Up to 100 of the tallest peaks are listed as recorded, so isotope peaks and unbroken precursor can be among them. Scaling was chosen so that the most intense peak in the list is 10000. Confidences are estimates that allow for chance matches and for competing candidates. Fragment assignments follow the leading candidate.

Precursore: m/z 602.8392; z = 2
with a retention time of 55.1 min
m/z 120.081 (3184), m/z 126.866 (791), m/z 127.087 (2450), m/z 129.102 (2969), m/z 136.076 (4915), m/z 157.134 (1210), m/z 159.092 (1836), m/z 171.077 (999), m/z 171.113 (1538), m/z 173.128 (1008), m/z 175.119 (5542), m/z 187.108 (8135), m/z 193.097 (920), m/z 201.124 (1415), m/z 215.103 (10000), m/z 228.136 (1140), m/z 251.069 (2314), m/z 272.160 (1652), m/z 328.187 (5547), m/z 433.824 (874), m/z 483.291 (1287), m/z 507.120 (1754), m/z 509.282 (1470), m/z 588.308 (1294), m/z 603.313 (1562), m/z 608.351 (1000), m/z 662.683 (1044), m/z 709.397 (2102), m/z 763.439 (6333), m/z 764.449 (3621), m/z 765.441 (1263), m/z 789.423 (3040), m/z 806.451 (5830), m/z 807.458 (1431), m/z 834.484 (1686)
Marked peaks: Imm-Y at 136.08, internal-TV-CO at 173.13, y(1) at 175.12, a(2) at 187.11, internal-TV at 201.12, b(2) at 215.10, b(3) at 328.19, y(3) at 509.28, y(4) at 608.35, y(5) at 709.40, y(6)-NH3 at 789.42, y(6) at 806.45, y(6) 13C at 807.46
Peptide candidates:
* DVLAPTVYK[+43.0058]R (prob. 0.90)
Modified residues: carbamylation on K9; Intensity explained: 55%; Backbone bonds with an ion: 7 of 9; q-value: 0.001; Protein match: Glutamine synthetase (glnA, A0A918PZ59); Taxon: Echinicola pacifica; Measured neutral mass: 1203.664 Da

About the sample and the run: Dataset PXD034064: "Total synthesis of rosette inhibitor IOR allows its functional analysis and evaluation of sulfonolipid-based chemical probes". Proteins were digested with trypsin.